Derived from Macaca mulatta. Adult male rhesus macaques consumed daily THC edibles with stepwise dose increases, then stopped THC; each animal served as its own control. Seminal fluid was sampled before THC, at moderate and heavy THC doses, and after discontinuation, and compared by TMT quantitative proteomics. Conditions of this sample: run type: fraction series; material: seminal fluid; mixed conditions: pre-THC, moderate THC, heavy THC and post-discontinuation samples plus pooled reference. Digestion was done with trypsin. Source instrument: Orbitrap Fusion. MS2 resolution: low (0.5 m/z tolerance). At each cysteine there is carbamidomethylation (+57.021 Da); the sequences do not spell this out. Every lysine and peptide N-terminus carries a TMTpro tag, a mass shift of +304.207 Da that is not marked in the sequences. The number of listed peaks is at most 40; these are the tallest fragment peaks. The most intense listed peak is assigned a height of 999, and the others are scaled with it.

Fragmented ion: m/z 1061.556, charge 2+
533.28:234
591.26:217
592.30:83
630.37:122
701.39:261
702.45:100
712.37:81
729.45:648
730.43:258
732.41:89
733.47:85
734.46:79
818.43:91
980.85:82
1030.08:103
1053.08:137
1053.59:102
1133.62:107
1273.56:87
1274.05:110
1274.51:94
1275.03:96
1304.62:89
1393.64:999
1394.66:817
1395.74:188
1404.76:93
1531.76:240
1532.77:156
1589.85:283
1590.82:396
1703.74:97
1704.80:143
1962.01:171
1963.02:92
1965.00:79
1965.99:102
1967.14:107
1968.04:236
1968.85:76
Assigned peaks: 591.26: y5; 818.43: y7 +VQ; 1133.62: y9 +WE; 1393.64: y11 +PY; 1589.85: y13 +PV; 1703.74: y14 +N; 533.28: b2 +NN; 630.37: b3 +P; 729.45: b4 +V; 1304.62: b8; 1531.76: b10 +VQ; 712.37: b4-NH3; 701.39: a4 or y6-H2O; 592.30: y5 isotope; 730.43: b4 isotope; 1394.66: y11 isotope; 1532.77: b10 isotope
Assignment: NNPVPYWEVQPATFR, 99%
Modifications: only the fixed ones; Theoretical neutral mass: 2121.0968 Da; Matched intensity: 63%; Bond coverage: 7 of 14; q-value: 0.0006; Observed mass: 2121.097 Da; Termini: one end was not made by the enzyme